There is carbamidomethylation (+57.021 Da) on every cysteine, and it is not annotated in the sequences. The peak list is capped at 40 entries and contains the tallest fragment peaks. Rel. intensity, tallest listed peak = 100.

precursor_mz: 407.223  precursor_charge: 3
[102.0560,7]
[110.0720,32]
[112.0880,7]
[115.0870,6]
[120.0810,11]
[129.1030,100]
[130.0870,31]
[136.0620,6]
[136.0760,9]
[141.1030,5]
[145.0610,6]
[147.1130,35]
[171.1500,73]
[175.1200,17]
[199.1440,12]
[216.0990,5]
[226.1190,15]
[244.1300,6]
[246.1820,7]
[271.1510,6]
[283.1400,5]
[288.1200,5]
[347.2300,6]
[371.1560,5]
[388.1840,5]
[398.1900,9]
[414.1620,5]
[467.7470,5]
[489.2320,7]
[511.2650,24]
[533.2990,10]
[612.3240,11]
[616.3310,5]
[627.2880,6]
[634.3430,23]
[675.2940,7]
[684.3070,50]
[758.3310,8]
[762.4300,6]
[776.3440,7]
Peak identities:
* 102.0560 = imm. E
* 129.1030 = y1-H2O
* 130.0870 = y1-NH3
* 147.1130 = y1
* 171.1500 = a2
* 199.1440 = b2
* 226.1190 = internal-VSG-H2O
* 244.1300 = internal-VSG
* 246.1820 = y2
* 288.1200 = internal-TGE
* 347.2300 = y3
* 388.1840 = internal-SGDK
* 467.7470 = y9++
* 511.2650 = y10++
* 533.2990 = y5
* 616.3310 = y6-H2O
* 634.3430 = y6
* 762.4300 = y7
Candidate: VVSGDKTGETVK - 99%
Share of listed intensity explained: 62%
Bond coverage: 8 of 11
Protein: Dihydrolipoyl dehydrogenase (NCU02407, Q7S477)
Taxon: Neurospora crassa
Order not shown by the fragments: G4-D5, G8-E9

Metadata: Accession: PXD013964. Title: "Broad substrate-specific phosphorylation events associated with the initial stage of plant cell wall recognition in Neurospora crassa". The sample was prepared from Neurospora crassa. Sample details: strain: FGSC 2489; genotype: wild type; medium: Vogel's salts, pre-grown on 2% sucrose; treatment: cellobiose; dose: 0.5%; time: 2 minute. Digestion was done with trypsin. Measurements were performed with Q Exactive as the instrument.